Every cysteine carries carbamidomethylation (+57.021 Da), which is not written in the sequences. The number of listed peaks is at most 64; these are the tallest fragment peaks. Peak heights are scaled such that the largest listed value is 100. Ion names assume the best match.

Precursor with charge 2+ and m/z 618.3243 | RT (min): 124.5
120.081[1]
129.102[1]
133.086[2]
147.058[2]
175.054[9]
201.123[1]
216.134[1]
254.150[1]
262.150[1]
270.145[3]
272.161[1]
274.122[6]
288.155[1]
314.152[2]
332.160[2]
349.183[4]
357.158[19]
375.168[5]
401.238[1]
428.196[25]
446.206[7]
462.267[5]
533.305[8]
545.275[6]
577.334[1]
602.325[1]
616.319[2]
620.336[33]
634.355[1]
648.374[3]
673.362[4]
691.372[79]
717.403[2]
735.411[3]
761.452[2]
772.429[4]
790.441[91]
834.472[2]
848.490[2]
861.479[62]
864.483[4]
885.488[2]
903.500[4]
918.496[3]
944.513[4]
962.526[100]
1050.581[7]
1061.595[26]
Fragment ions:
ion	m/z
a1	147.058
b1	175.054
int. VT	201.123
int. VTA-H2O	254.150
y2	262.150
int. LSS-H2O	270.145
int. VTA	272.161
b2	274.122
int. LSS	288.155
y3-NH3	332.160
y3	349.183
b3-H2O	357.158
b3	375.168
b4-H2O	428.196
b4	446.206
y4	462.267
y5	533.305
b5	545.275
y6-H2O	602.325
y6	620.336
y7-H2O	673.362
y7	691.372
y8-H2O	772.429
y8	790.441
y9	861.479
y10-H2O	944.513
y10	962.526
y11	1061.595
Potential peptides: {"[Carbamyl]-MVTAVASALSSR": "85%"}
Molecular formula: C50H90N16O18S | Calculated mass: 1234.6340 Da | Intensity explained: 92% | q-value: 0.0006 | Organism: Homo sapiens | Order not shown by the fragments: S11-R12

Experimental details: Sample origin: Homo sapiens. Conditions of this sample: material: synovial tissue biopsy; clinical group: rheumatoid arthritis, lymphoid pathotype; treatment: none (treatment-naive); extract: total proteome. The digesting enzyme was trypsin. MS used: Q Exactive.